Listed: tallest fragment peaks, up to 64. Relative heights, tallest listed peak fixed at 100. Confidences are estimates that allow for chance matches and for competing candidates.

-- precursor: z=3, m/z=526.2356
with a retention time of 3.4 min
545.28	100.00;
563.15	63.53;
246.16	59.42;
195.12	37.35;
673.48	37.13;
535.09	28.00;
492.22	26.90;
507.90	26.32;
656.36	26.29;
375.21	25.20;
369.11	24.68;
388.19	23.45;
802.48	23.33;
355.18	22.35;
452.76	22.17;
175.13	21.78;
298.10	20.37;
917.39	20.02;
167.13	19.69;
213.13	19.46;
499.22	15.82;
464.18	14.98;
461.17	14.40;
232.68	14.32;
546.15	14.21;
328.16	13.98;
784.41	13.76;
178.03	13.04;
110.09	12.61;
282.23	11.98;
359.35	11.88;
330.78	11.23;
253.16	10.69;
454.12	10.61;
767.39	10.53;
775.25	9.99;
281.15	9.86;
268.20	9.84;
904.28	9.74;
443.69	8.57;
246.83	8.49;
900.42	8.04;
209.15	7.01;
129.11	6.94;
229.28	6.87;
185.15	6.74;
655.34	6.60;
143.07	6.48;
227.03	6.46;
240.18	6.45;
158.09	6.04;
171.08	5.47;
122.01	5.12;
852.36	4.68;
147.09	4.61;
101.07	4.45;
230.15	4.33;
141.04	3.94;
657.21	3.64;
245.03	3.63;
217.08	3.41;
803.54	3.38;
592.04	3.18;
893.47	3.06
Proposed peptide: GHC[Carbamidomethyl]HAPDEQGLEAR 99%
Modifications: carbamidomethylation on C3
Molecular formula: C63H97N23O23S
Monoisotopic mass: 1575.6848 Da
Mass error: +0.1 ppm
Share of listed intensity explained: 70%
Neutral mass: 1575.685 Da
Order not fixed by the main ion series: G1-H2, G10-L11
Identified fragments: 175.13: y1 +R; 246.16: y2 +A; 375.21: y3 +E; 545.28: y5 +GL; 673.48: y6 +Q; 802.48: y7 +E; 917.39: y8 +D; 195.12: b2 +GH; 355.18: b3 +C[Carbamidomethyl]; 492.22: b4 +H; 246.83: b4^2; 563.15: b5 +A; 282.23: b5^2; 330.78: b6^2 +P; 775.25: b7 +D; 388.19: b7^2; 904.28: b8 +E; 452.76: b8^2; 158.09: y1-NH3; 655.34: y6-H2O; 656.36: y6-NH3; 784.41: y7-H2O; 900.42: y8-NH3; 443.69: b8-H2O^2; 167.13: a2; 464.18: a4; 178.03: b3^2 or b2-NH3; 507.90: y9^2 or b9-H2O^2; 110.09: immonium H; 546.15: y5 iso1; 657.21: y6-NH3 iso1; 803.54: y7 iso1

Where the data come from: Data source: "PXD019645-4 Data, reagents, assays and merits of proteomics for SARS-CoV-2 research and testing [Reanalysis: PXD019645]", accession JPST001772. The digestion used trypsin. Recorded on Orbitrap Fusion Lumos. Fragments were measured at unit resolution, so match them within 0.5 m/z.